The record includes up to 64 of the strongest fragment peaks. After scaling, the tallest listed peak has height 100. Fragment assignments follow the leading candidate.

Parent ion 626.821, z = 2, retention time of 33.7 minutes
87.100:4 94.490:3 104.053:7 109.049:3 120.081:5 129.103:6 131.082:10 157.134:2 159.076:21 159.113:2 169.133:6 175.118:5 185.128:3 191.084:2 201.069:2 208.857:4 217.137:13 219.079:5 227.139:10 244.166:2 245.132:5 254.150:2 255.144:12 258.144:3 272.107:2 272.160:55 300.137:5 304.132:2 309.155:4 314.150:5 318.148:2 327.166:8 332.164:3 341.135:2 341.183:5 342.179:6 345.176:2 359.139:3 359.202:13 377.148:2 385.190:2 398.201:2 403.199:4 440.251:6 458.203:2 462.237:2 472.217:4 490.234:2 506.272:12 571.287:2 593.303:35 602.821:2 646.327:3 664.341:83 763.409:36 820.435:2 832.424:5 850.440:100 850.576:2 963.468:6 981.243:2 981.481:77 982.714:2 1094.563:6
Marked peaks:
175.118	y1 +R
359.202	y3 +SP
506.272	y4 +F
593.303	y5 +S
664.341	y6 +A
763.409	y7 +V
850.440	y8 +S
1094.563	y10 +IM
159.076	b2 +SA
272.160	b3 +I
403.199	b4 +M
490.234	b5 +S
255.144	y2-17
342.179	y3-17
646.327	y6-18
832.424	y8-18
254.150	b3-18
385.190	b4-18
472.217	b5-18
571.287	b6-18
963.468	b10-18
131.082	a2
244.166	a3
462.237	a5
157.134	internal AI-28
185.128	internal AI
191.084	internal MS-28
201.069	internal MS-18
217.137	internal IM-28
219.079	internal MS
245.132	internal IM
258.144	internal SVA
300.137	internal MSV-18
318.148	internal MSV
332.164	internal IMS
345.176	internal SVAS
104.053	immonium M
120.081	immonium F
Ranking: {"SAIMSVASFSPR": "99%"}
Modifications: none
Monoisotopic mass: 1251.6282 Da
Explained intensity: 74%
Bonds covered: 9 of 11
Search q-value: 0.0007
Precursor neutral mass: 1251.627 Da

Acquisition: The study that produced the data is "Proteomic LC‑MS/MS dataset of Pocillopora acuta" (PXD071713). Biological source: Pocillopora acuta. Proteolysis: trypsin. Measured on Q Exactive HF (HCD).